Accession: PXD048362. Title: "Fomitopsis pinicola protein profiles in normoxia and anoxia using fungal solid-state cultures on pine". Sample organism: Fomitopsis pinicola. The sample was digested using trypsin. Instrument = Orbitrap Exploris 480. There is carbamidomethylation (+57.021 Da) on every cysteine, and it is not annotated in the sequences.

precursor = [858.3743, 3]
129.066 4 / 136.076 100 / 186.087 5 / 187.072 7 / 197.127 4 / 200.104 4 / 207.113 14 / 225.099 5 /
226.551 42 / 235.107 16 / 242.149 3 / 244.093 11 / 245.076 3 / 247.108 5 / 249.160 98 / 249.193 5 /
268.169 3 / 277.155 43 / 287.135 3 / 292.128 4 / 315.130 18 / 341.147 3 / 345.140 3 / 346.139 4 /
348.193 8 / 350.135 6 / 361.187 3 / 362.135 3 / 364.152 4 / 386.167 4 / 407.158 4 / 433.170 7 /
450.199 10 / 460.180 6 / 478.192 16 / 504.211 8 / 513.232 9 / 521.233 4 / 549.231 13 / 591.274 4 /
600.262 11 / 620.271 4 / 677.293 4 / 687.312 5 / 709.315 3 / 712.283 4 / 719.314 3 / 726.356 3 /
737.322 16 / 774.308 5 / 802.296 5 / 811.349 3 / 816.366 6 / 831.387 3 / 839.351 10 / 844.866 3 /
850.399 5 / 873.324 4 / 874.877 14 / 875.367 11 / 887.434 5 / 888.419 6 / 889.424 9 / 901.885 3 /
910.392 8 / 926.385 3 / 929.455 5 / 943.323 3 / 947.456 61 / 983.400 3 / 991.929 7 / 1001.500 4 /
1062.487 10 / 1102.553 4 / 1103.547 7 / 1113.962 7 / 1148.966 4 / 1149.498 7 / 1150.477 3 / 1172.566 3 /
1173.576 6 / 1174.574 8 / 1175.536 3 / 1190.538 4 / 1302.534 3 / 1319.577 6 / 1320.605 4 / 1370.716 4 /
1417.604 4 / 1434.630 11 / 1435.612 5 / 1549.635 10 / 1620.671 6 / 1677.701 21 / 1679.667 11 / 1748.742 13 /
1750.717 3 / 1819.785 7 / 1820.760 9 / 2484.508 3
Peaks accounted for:
y4 513.232
y5 600.262
y6 737.322
y7 850.399
y8 947.456
y9 1062.487
y10 1190.538
y11 1319.577
y12 1434.630
y13 1549.635
y14 1620.671
y15 1677.701
y15(2+) 839.351
y16 1748.742
y16(2+) 874.877
y17 1819.785
y17(2+) 910.392
y18(2+) 991.929
y22(2+) 1148.966
b2 277.155
b3 348.193
b6 591.274
y6-H2O 719.314
y8-H2O 929.455
y11-NH3 1302.534
y12-NH3 1417.604
y17-NH3(2+) 901.885
y18-NH3(2+) 983.400
a2 249.160
int(AG) 129.066
int(AGG) 186.087
int(GE) 187.072
int(AAG) 200.104
int(YA-CO) 207.113
int(HS) 225.099
int(YA) 235.107
int(QD) 244.093
int(DE) 245.076
int(YAG) 292.128
int(AGGE) 315.130
int(QDP) 341.147
int(EYA-H2O) 346.139
int(GEY) 350.135
int(EYA) 364.152
int(GGEY) 407.158
Y immonium 136.076
ID: IYAGGEYAAGADDEQDPLHSHDEL
Conf.: 99%
Elemental formula: C110H157N29O43
Monoisotopic mass: 2572.0990 Da
Precursor error: +0.8 ppm
Explained intensity: 66%
Backbone bonds with an ion: 17 of 23
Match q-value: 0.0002
From protein: non-chaperonin molecular chaperone ATPase (FOMPIDRAFT_1054958, S8DPM8)
Position in protein: 632-655
Order not shown by the fragments: I1-Y2, G4-E6, H21-L24